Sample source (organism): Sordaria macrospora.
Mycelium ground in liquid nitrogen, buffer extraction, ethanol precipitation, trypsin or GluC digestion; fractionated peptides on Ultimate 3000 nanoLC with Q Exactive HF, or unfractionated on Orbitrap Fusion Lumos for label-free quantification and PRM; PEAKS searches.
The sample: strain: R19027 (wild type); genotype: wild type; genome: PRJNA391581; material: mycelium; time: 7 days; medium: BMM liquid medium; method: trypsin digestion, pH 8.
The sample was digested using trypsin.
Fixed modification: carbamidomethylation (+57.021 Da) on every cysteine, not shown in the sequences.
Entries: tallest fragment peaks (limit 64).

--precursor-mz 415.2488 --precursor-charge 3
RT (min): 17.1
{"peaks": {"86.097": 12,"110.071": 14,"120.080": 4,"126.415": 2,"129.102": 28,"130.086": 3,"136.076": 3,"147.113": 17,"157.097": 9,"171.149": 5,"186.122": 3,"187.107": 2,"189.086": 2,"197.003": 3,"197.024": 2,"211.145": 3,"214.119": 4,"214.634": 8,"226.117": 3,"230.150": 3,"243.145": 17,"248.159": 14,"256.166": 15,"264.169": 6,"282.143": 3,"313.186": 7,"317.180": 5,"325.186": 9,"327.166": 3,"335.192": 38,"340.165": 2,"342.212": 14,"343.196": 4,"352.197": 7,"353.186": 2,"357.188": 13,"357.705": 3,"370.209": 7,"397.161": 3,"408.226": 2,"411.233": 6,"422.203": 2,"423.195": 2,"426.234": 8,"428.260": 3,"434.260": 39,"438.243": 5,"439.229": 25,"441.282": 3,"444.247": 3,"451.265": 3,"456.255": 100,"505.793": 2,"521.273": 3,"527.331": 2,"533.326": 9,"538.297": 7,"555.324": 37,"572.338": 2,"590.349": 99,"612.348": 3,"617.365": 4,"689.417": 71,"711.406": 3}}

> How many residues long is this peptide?
Number of residues: 12.

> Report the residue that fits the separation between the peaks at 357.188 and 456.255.
A difference of 99.067 is observed; it matches valine (V), residue mass 99.068.

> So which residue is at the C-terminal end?
It is lysine (K).

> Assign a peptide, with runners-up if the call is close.
NKNVVVGVVSTK [0.99]

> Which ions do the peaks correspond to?
129.102 is y1-H2O+ | 130.086 is y1-NH3+ | 147.113 is y1+ | 157.097 is int VG | 186.122 is int NV-CO | 187.107 is int VS | 189.086 is int ST | 214.119 is int NV | 226.117 is b2-NH3+ | 230.150 is y2-H2O+ | 243.145 is b2+ | 248.159 is y2+ | 256.166 is int VVG | 313.186 is int NVV | 317.180 is y3-H2O+ | 335.192 is y3+ | 340.165 is b3-NH3+ | 342.212 is int KNV | 343.196 is int GVVS | 357.188 is b3+ | 428.260 is a4+ | 434.260 is y4+ | 438.243 is b4-H2O+ | 439.229 is b4-NH3+ | 441.282 is int KNVV | 456.255 is b4+ | 527.331 is a5+ | 533.326 is y5+ | 538.297 is b5-NH3+ | 555.324 is b5+ | 572.338 is y6-H2O+ | 590.349 is y6+ | 689.417 is y7+

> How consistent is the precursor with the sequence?
The error is -4.0 ppm, given a calculated m/z of 415.2505.